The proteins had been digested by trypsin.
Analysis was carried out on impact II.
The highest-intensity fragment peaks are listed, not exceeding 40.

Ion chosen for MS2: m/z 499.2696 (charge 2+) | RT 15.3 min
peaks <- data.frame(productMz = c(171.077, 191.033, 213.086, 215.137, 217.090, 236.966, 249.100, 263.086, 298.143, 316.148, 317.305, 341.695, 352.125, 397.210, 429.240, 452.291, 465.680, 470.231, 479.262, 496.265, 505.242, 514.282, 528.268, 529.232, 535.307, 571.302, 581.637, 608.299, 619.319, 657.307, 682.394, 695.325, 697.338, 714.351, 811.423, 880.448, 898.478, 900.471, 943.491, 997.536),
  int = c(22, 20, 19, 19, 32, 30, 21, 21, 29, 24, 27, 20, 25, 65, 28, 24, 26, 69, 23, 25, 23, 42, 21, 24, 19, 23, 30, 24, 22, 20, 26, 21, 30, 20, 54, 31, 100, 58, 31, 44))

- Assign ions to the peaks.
  429.24 y4, 682.39 y7, 341.70 y7^2+, 811.42 y8, 898.48 y9, 316.15 b3, 470.23 b5, 397.21 y8-18^2+, 880.45 y9-18, 298.14 b3-18, 608.30 b7-18, 479.26 internal PVGPQ

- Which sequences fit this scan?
  VSEGPVGPQK (prob. 0.98)

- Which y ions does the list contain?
  y4, y7, y8 and y9.

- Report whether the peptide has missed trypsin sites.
  No missed sites.

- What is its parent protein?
  Neuronatin, isoform CRA_b (Nnat, A6JWU0), residues 16 to 25.